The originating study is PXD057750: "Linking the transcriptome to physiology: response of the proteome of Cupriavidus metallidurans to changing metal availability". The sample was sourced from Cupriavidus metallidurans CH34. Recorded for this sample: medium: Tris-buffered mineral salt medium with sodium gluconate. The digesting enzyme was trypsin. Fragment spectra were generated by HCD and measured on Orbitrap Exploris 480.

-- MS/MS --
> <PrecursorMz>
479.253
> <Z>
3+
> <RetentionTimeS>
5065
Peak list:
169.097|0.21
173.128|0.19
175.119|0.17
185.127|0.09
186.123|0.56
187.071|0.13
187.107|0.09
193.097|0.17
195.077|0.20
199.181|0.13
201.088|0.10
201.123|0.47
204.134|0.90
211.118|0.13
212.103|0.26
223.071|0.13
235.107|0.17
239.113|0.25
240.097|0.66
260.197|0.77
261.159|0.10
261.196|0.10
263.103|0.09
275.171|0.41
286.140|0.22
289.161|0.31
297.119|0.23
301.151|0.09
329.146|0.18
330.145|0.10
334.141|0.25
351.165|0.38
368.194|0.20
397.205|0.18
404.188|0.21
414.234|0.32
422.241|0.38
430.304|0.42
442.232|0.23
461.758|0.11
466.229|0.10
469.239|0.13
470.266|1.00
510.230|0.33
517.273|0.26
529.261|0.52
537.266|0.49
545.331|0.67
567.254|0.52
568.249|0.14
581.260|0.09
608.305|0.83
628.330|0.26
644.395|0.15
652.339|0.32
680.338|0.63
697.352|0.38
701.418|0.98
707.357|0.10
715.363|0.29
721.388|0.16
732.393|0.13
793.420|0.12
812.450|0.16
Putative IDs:
  (+57.02)-DLKDVSLADFAGK (prob. 0.35)
  DLK(+57.02)DVSLADFAGK (prob. 0.30)
  D(+57.02)LKDVSLADFAGK (prob. 0.10)
Precursor neutral mass: 1434.737 Da
Marked peaks for the first candidate:
186.123 y2-18
187.107 y2-17
204.134 y2
275.171 y3
286.140 b2
334.141 internal-ADF
397.205 b3-17
414.234 b3
422.241 y4
529.261 b4
537.266 y5
608.305 y6
628.330 b5
697.352 b6-18
715.363 b6
721.388 y7